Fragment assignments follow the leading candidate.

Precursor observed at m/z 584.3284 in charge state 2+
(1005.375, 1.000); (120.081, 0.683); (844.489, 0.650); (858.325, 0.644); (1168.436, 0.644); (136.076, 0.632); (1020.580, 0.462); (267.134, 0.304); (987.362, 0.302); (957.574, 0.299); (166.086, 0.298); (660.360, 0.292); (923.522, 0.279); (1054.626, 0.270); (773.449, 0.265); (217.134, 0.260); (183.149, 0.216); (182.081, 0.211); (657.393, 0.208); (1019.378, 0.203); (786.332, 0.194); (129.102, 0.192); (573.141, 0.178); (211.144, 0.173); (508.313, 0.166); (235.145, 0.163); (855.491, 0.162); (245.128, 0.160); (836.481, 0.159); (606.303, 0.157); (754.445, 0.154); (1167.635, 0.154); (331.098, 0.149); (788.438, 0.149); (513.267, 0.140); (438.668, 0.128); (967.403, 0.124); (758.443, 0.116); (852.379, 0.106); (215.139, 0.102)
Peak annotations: y1 (166.086) | y2 (267.134) | y4 (508.313) | y7 (836.481) | y8 (923.522) | y9 (1020.580) | b2 (245.128) | b7 (788.438) | a2 (217.134) | parent (1167.635) | internal PSTNI (513.267) | Imm-F (120.081)
Peptide: FPSTNIKITF [99%]
Modified residues: none | Calculated monoisotopic mass: 1166.6336 Da | Precursor mass error: +7.4 ppm | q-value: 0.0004 | Residues whose order the peaks leave open: T4-I6

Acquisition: Species of origin: Homo sapiens. Sample conditions: strain: C1R.B*35:01; material: B-lymphoblastoid cells; genotype: transfected with HLA-B*35:01; treatment: uninfected; extract: HLA class I peptides immunopurified with W6/32 antibody; fraction: pool 9. Peptides analyzed as is, no protease digest. The peptides were measured on Q Exactive.